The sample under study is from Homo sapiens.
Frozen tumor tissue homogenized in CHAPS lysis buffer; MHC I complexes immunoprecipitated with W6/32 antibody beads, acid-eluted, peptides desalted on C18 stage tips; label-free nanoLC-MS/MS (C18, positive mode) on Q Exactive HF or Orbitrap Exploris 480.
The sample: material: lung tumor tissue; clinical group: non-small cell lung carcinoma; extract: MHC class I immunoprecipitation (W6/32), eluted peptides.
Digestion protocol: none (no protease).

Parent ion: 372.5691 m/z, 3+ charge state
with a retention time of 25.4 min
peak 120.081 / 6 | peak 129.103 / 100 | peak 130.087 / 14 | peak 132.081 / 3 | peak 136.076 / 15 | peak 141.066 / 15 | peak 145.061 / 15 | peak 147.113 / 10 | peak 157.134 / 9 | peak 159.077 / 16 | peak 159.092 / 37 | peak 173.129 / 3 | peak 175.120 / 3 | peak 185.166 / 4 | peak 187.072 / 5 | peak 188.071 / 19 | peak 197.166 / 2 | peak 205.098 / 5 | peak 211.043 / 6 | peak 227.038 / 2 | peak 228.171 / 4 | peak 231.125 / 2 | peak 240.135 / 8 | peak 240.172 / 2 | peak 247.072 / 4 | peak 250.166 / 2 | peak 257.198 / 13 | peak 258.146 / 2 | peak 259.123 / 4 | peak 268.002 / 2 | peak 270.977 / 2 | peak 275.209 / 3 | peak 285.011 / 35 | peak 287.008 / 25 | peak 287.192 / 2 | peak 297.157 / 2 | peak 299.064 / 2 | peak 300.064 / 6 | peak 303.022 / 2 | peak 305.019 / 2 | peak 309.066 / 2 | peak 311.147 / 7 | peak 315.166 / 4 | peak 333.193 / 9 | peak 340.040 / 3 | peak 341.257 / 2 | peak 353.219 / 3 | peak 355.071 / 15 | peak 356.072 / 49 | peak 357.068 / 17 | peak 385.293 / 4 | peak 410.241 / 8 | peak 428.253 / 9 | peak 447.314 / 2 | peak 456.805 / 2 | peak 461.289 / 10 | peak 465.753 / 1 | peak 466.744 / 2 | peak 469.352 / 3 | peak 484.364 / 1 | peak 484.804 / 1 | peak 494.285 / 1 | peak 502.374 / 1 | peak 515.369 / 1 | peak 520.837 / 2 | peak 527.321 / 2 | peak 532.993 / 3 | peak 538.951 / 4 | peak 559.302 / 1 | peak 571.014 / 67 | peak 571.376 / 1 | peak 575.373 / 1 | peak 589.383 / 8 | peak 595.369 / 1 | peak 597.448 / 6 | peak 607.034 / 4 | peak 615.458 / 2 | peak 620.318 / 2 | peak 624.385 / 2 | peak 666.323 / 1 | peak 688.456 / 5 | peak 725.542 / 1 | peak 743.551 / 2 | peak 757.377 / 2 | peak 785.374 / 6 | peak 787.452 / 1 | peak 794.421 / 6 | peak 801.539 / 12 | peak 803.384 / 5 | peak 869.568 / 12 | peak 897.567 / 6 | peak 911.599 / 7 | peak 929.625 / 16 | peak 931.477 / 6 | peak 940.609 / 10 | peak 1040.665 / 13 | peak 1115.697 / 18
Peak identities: y1+ = 205.10, y2+ = 333.19, y3+ = 461.29, y4+ = 589.38, y5+ = 688.46, y6+ = 801.54, y7+ = 929.63, b2+ = 187.07, b3+ = 315.17, b4+ = 428.25, b5+ = 527.32, b8+ = 911.60, y4-H2O+ = 571.38, y7-NH3++ = 456.81, y8-H2O+ = 1040.67, y8-H2O++ = 520.84, b3-H2O+ = 297.16, b4-H2O+ = 410.24, a2+ = 159.08, prec+ = 1115.70, internal-KLV = 341.26, internal-KKK = 385.29, internal-KLVK = 469.35, internal-VKKK = 484.36, immonium W = 159.09
Likeliest peptide: GEKLVKKKW - secure
Mods: none | Molecular formula: C53H90N14O12 | Intensity explained: 25% | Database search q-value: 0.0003 | From protein: Probable ATP-dependent RNA helicase DDX5 (DDX5, P17844) | Location: 38-46 | Organism: Homo sapiens | Precursor neutral mass: 1114.685 Da | Stretches of unproven order: G1-E2